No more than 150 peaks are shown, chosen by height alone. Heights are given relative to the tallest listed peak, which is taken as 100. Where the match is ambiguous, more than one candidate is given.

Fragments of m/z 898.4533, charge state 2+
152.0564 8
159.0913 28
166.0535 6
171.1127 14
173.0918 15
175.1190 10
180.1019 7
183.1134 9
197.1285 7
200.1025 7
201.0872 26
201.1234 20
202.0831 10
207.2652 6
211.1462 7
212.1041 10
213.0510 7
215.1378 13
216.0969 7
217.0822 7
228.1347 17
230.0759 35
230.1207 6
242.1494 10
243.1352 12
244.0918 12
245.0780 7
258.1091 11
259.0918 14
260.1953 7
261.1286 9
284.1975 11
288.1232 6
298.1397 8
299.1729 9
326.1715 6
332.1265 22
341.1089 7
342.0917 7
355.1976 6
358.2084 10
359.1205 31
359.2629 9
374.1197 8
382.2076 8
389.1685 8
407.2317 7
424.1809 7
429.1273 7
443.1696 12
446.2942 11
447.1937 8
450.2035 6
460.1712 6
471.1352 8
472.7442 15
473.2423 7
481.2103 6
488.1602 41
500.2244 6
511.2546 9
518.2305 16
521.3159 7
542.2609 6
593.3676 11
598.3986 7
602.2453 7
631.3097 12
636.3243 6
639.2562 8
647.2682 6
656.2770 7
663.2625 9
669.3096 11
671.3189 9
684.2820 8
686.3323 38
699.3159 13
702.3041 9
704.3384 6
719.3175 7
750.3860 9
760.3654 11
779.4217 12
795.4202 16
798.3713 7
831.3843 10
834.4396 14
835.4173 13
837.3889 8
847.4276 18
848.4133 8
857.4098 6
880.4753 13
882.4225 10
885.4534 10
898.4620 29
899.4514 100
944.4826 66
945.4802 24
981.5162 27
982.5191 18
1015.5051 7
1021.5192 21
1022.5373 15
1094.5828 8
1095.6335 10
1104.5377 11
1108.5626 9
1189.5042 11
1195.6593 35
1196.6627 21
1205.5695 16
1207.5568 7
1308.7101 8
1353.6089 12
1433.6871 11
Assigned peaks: y2+ +LK at 260.1953; y3+ +V at 359.2629; y4+ +S at 446.2942; y5+ +F at 593.3676; y7+ +GE at 779.4217; y8+ +T at 880.4753; y9+ +T at 981.5162; y10+ +L at 1094.5828; y11+ +T at 1195.6593; y12+ +I at 1308.7101; b2+ +ND at 230.0759; b3+ +E at 359.1205; b4+ +E at 488.1602; b6+ +IT at 702.3041; b2-NH3+ at 213.0510; b3-H2O+ at 341.1089; b3-NH3+ at 342.0917; b4-NH3+ at 471.1352; b6-H2O+ at 684.2820; a2+ at 202.0831; internal DEE at 374.1197; y9+ isotope at 982.5191; y11+ isotope at 1196.6627
Best hit: NDEEITLTTGEFSVLK
Conf.: 99%
Close rivals: none in contention
Mods: none
Chemical formula: C78H126N18O30
Monoisotopic mass: 1794.8887 Da
Precursor mass error: +1.8 ppm
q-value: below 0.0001
From protein: Two-component transcriptional regulator, winged helix family (ompR, Q1LM00)
Taxon: Cupriavidus metallidurans
Residues whose order the peaks leave open: N1-D2, G10-E11, L15-K16

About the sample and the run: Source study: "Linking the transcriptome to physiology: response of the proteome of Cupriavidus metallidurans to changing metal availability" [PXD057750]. In terms of species, the sample is from Cupriavidus metallidurans CH34. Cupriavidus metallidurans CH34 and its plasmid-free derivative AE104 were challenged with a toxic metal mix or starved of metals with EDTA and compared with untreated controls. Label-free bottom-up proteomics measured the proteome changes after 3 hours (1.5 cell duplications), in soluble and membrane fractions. Recorded for this sample: medium: Tris-buffered mineral salt medium with sodium gluconate. Digestion enzyme: trypsin. Instrument = Orbitrap Exploris 480; fragmentation = HCD.